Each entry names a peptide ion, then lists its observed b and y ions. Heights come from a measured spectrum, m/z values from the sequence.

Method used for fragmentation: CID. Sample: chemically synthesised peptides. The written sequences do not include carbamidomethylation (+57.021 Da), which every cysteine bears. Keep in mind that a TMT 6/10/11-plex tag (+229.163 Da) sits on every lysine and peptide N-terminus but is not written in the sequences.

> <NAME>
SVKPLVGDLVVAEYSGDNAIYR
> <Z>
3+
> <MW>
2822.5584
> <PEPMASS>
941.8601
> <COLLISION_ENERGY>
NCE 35
# m/z (Th);height;Annotation
338.182;300;y2
376.190;700;y6++
387.268;400;b3++
416.271;200;b2
435.794;200;b4++
451.266;200;y3
492.336;600;b5++
522.303;400;y4
529.749;100;y9++
541.871;1400;b6++
570.381;400;b7++
594.270;100;y10++
627.895;7402;b8++
629.789;100;y11++
636.346;2200;y5
679.323;100;y12++
684.437;4299;b9++
733.971;8101;b10++
751.373;600;y6
773.529;800;b3
783.505;10000;b11++
785.399;200;y14++
808.395;2300;y7
819.024;2800;b12++
842.912;400;y15++
870.581;600;b4
871.423;100;y16++
883.545;7100;b13++
895.427;3401;y8
920.957;3101;y17++
965.077;2900;b14++
977.499;100;y18++
983.665;300;b5
1008.593;2900;b15++
1026.026;300;y19++
1037.103;600;b16++
1058.490;3501;y9
1082.734;600;b6
1094.617;2600;b17++
1139.755;500;b7
1151.638;700;b18++
1187.533;3601;y10
1204.655;200;y20++
1243.699;1700;b20++
1254.189;200;y21++
1254.782;400;b8
1258.570;4099;y11
1325.231;1500;b21++
1357.638;2800;y12
1367.866;300;b9
1456.707;800;y13
1466.935;500;b10
1566.003;200;b11
1569.791;1200;y14
1637.040;100;b12
1684.818;200;y15
1741.839;300;y16
END

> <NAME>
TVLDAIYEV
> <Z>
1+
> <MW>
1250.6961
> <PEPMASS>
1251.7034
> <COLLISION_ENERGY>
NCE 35
# m/z (Th);height;Annotation
430.286;700;b2
543.370;1000;b3
658.397;8301;b4
729.434;6499;b5
842.518;10000;b6
1005.582;6201;b7
1134.624;9399;b8
END

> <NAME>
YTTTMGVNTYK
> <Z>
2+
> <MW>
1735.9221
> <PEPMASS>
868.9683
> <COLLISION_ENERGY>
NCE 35
# m/z (Th);height;Annotation
376.276;4575;y1
393.234;4043;b1
494.281;3191;b2
521.284;213;y7++
539.339;3831;y2
571.807;319;y8++
595.329;3403;b3
622.331;425;y9++
640.387;3936;y3
672.855;213;y10++
696.377;6064;b4
754.430;9043;y4
827.417;5850;b5
853.498;2554;y5
884.439;3298;b6
910.520;10000;y6
983.507;6807;b7
1041.560;5850;y7
1097.550;3191;b8
1142.608;4893;y8
1198.598;2128;b9
1243.655;5215;y9
1344.703;8193;y10
1361.661;2340;b10
END

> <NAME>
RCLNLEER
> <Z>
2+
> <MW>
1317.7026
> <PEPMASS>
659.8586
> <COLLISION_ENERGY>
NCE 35
# m/z (Th);height;Annotation
304.162;7100;y2
386.271;1300;b1
387.211;400;y6++
433.204;300;y3
443.760;300;b5++
467.227;200;y7++
508.281;1300;b6++
546.302;800;b2
572.803;2800;b7++
773.429;1400;b4
886.513;700;b5
933.446;2800;y7
1015.556;10000;b6
1144.598;7202;b7
END

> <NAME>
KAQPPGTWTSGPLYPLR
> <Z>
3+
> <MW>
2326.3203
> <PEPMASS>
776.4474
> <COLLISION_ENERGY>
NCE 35
# m/z (Th);height;Annotation
294.218;581;b1++
329.736;1744;b2++
331.205;116;y5++
379.732;3489;y6++
385.256;2559;y3
393.766;10000;b3++
442.292;2094;b4++
451.758;116;y8++
490.818;349;b5++
502.282;233;y9++
519.329;1860;b6++
548.319;2673;y4
569.853;5000;b7++
587.428;1860;b1
595.322;233;y10++
645.846;581;y11++
658.465;2209;b2
662.893;4302;b8++
674.356;581;y12++
713.416;4302;b9++
722.883;2908;y13++
758.456;6860;y6
771.409;581;y14++
785.443;1744;b11++
786.524;9185;b3
815.477;3140;y7
833.969;116;b12++
835.438;349;y15++
870.957;233;y16++
883.577;698;b4
890.512;3372;b13++
902.509;3721;y8
972.043;3257;b14++
980.629;233;b5
1003.557;3489;y9
1020.570;465;b15++
1037.651;349;b6
1077.112;3257;b16++
1138.698;930;b7
1189.636;2209;y10
1290.684;581;y11
1324.778;581;b8
1347.706;930;y12
1425.825;116;b9
1444.758;1279;y13
1541.811;2559;y14
1569.879;116;b11
END

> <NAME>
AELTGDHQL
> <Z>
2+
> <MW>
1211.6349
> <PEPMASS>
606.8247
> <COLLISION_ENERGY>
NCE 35
# m/z (Th);height;Annotation
260.160;300;y2
397.219;500;y3
430.250;200;b2
477.248;2100;b7++
541.277;10000;b8++
543.334;200;b3
569.268;100;y5
644.382;200;b4
701.403;100;b5
783.400;100;y7
816.430;1700;b6
953.489;1600;b7
END

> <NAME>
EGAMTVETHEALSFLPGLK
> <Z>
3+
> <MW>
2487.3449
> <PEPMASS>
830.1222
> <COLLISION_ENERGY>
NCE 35
# m/z (Th);height;Annotation
359.213;300;b1
376.276;1899;y1
378.763;100;y5++
416.234;200;b2
487.271;200;b3
489.360;500;y2
546.381;500;y3
552.355;100;y8++
587.873;200;y9++
593.292;400;b9++
618.312;200;b4
643.434;10000;y4
652.395;300;y10++
657.813;2800;b10++
693.332;4600;b11++
719.360;100;b5
720.924;400;y11++
749.874;3000;b12++
756.518;2400;y5
771.448;800;y12++
793.390;1801;b13++
818.428;800;b6
835.969;100;y13++
866.924;1300;b14++
885.504;200;y14++
903.586;1500;y6
923.466;7798;b15++
936.027;200;y15++
947.471;600;b7
971.993;400;b16++
990.619;1600;y7
1000.503;500;b17++
1001.548;700;y16++
1048.518;600;b8
1057.046;700;b18++
1065.577;200;y18++
1103.703;700;y8
1174.740;500;y9
1185.577;300;b9
1303.782;200;y10
1314.620;100;b10
END

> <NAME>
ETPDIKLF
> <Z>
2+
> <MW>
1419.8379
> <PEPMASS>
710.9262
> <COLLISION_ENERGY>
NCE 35
# m/z (Th);height;Annotation
359.213;2700;b1
432.773;300;y5++
460.260;3401;b2
481.300;200;y6++
531.823;200;y7++
557.313;500;b3
571.845;7900;b6++
628.387;9102;b7++
636.428;2200;y3
672.340;10000;b4
749.512;8701;y4
785.424;1000;b5
864.539;500;y5
961.592;5498;y6
1062.640;3000;y7
END

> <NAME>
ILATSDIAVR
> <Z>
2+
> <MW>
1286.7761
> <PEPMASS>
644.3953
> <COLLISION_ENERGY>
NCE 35
# m/z (Th);height;Annotation
274.187;100;y2
343.254;2500;b1
345.224;300;y3
456.338;1801;b2
458.309;10000;y4
527.375;1400;b3
573.336;300;y5
628.423;600;b4
660.367;400;y6
715.455;200;b5
761.415;1100;y7
830.482;9702;b6
832.452;2100;y8
943.566;900;b7
945.536;4500;y9
1014.603;1600;b8
1113.672;1300;b9
END

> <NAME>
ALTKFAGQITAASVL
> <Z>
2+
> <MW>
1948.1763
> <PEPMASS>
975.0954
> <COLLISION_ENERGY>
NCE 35
# m/z (Th);height;Annotation
301.207;200;b1
414.291;300;b2
515.339;200;b3
561.324;200;y6
574.366;200;b7++
638.395;2300;b8++
674.408;300;y7
694.937;2600;b9++
717.930;200;y12++
745.461;2600;b10++
768.453;200;y13++
780.979;5098;b11++
802.467;5098;y8
816.498;10000;b12++
859.488;500;y9
860.014;7900;b13++
872.597;700;b4
909.548;4800;b14++
930.525;600;y10
1019.665;400;b5
1077.594;100;y11
1090.703;700;b6
1147.724;300;b7
1275.782;600;b8
1388.867;500;b9
1434.852;100;y12
1489.914;300;b10
END